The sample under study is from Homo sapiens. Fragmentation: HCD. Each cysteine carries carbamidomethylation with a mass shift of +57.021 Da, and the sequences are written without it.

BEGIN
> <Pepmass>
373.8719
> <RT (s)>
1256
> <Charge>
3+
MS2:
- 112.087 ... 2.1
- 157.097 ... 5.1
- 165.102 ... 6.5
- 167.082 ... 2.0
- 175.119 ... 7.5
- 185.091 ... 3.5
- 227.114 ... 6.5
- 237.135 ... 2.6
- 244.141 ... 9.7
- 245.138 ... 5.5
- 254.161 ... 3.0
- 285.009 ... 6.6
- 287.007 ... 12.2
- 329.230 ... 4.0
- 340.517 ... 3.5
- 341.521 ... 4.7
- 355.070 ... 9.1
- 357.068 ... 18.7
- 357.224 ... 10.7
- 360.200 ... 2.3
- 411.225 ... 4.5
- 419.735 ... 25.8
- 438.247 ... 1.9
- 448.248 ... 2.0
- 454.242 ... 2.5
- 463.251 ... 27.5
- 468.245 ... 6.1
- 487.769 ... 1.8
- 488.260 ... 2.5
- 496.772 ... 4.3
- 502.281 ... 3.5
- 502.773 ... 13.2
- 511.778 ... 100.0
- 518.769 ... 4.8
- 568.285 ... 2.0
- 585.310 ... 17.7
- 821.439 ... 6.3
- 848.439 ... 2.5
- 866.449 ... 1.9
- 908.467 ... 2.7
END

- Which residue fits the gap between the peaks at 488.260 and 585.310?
  The separation is 97.050, consistent with proline (P) at residue mass 97.053.

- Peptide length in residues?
  Length: 10 residues.

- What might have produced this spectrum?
  PPSPRPQGQR
Probability correct: 99%

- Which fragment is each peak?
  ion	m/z
immonium R-NH3	112.087
int(PS-CO)	157.097
int(PS-H2O)	167.082
y1	175.119
int(PS)	185.091
int(PR)	254.161
y9^3	341.521
y3	360.200
y7-NH3^2	411.225
y7^2	419.735
int(PSPR)	438.247
y8-H2O^2	454.242
y8^2	463.251
y4	488.260
y9-H2O^2	502.773
y9^2	511.778
y5-NH3	568.285
y5	585.310
y7-NH3	821.439
y8-NH3	908.467